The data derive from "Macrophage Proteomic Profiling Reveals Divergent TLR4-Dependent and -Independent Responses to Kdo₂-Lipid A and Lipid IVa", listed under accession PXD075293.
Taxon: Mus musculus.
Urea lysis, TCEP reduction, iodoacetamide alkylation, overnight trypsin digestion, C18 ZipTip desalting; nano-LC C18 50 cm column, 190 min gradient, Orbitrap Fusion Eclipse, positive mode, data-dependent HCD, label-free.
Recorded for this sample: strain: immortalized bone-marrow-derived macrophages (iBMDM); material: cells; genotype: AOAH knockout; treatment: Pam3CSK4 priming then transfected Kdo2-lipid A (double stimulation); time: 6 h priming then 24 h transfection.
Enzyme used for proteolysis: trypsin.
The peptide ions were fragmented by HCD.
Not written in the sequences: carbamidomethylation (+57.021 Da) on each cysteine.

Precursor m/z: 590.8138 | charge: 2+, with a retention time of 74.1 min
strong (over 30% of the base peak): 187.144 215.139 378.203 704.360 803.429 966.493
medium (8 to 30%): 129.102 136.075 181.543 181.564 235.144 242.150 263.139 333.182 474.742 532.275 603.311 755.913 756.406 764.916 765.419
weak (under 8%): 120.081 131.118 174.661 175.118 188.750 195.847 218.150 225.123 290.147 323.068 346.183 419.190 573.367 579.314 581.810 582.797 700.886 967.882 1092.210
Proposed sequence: TLYVTAIEDR, probability 0.99
Modified residues: none
Calculated mass: 1179.6136 Da
Matched intensity: 75%
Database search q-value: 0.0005
Neutral mass: 1179.613 Da
Peptide ends: one end was not made by the enzyme
Annotated peaks: {"imm Y": 136.08, "y1+": 175.12, "a2+": 187.14, "b2+": 215.14, "int YV-CO": 235.14, "int YV": 263.14, "y2+": 290.15, "b3+": 378.20, "y3+": 419.19, "y8-H2O++": 474.74, "y4+": 532.28, "parent-H2O++": 581.81, "y5+": 603.31, "y6+": 704.36, "y7+": 803.43, "y8+": 966.49}